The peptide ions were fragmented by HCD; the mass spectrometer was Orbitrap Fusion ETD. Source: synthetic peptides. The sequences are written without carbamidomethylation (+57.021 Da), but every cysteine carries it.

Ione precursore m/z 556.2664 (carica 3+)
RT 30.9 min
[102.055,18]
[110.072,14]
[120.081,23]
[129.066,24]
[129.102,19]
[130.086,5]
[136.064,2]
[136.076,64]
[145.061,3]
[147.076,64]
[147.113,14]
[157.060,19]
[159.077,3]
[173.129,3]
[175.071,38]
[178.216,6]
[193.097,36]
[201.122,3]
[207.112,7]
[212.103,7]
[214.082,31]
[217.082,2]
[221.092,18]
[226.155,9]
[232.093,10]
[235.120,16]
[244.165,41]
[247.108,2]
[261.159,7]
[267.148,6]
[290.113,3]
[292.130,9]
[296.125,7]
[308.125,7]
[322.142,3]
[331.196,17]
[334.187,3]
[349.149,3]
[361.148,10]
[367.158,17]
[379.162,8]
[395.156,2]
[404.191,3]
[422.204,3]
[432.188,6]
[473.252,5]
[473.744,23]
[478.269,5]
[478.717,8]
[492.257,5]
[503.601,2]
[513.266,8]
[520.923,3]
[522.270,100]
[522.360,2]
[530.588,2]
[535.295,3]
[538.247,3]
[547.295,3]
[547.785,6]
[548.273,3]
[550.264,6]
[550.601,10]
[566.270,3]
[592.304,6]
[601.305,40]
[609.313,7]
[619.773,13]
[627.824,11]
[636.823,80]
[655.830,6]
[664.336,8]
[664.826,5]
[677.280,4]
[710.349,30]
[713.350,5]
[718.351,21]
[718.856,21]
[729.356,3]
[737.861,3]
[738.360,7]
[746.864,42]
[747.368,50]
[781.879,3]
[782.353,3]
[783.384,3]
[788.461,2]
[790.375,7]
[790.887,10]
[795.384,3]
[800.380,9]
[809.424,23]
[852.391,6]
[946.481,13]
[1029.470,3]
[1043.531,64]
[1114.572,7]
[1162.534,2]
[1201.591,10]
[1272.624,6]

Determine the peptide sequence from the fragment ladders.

The neutral mass calculated from the precursor m/z 556.2664 and charge 3+ is 1665.777 Da.

y series read C-terminus first; origin at water plus a proton (19.018):
y1 147.113: +128.095 = K
y2 244.165: +97.052 = P
y3 331.196: +87.031 = S
y4 478.269: +147.073 = F
y5 609.313: +131.044 = M
y6 710.349: +101.036 = T
y7 809.424: +99.075 = V
y8 946.481: +137.057 = H
y9 1043.531: +97.050 = P
y10 1114.572: +71.041 = A
y11 1201.591: +87.019 = S
y12 1272.624: +71.033 = A
From the last y ion up to MH+: 394.16 = residues left unassigned

b ions, from the N-terminus, starting at a proton (1.007):
b2 175.071: +174.064 = possibly S + S
b3 232.093: +57.022 = G
b4 395.156: +163.063 = Y

What the steps support is [gap 174.064]GYASAPHVTMFSPK; they leave the rest open.

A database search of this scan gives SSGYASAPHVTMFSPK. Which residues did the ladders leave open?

- SS: calculated 174.064, observed 174.064
The peptide's calculated mass is 1665.782 Da.

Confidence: 99%
Assigned peaks: 110.072 [imm. H], 120.081 [imm. F], 129.102 [y1-H2O], 130.086 [y1-NH3], 136.076 [imm. Y], 145.061 [internal-SG], 147.076 [a2], 147.113 [y1], 157.060 [b2-H2O], 159.077 [internal-AS], 173.129 [internal-VT-CO], 175.071 [b2], 193.097 [internal-GY-CO], 201.122 [internal-VT], 214.082 [b3-H2O], 221.092 [internal-GY], 226.155 [y2-H2O], 232.093 [b3], 235.120 [internal-PH], 244.165 [y2], 290.113 [internal-SGY-H2O], 292.130 [internal-GYA], 308.125 [internal-SGY], 322.142 [internal-YAS], 331.196 [y3], 334.187 [internal-PHV], 367.158 [a4], 379.162 [internal-SGYA], 395.156 [b4], 473.744 [y8²⁺], 478.269 [y4], 513.266 [y9-H2O²⁺], 522.270 [y9²⁺], 550.264 [parent-H2O³⁺], 550.601 [parent-H2O³⁺+i], 566.270 [internal-PHVTM], 601.305 [y11²⁺], 609.313 [y5], 627.824 [y12-H2O²⁺], 636.823 [y12²⁺], 710.349 [y6], 713.350 [internal-PHVTMF], 718.351 [y13²⁺], 718.856 [y13²⁺+i], 737.861 [y14-H2O²⁺], 738.360 [y14-NH3²⁺], 746.864 [y14²⁺], 747.368 [y14²⁺+i], 790.375 [y15²⁺], 790.887 [y15²⁺+i], 809.424 [y7], 946.481 [y8], 1043.531 [y9], 1114.572 [y10], 1201.591 [y11], 1272.624 [y12]